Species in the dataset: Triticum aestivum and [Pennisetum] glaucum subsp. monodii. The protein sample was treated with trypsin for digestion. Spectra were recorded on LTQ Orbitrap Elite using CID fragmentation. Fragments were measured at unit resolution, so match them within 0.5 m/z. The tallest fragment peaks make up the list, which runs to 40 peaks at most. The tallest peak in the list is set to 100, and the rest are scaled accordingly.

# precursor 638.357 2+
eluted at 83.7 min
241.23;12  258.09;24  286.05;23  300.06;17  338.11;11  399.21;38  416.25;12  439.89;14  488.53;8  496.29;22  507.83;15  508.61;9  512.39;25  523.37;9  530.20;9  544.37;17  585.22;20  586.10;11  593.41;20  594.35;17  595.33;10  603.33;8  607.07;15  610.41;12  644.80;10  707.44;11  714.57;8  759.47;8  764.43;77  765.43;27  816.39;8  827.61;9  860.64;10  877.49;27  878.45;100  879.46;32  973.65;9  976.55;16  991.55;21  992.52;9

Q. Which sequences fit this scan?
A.
- DAIVLGYQLQR, probability 99%

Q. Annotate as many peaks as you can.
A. 416.25 y3 +LQR, 544.37 y4 +Q, 707.44 y5 +Y, 764.43 y6 +G, 877.49 y7 +L, 976.55 y8 +V, 300.06 b3 +DAI, 399.21 b4 +V, 512.39 b5 +L, 973.65 b9, 765.43 y6 M+1

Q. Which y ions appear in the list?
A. y3, y4, y5, y6, y7 and y8.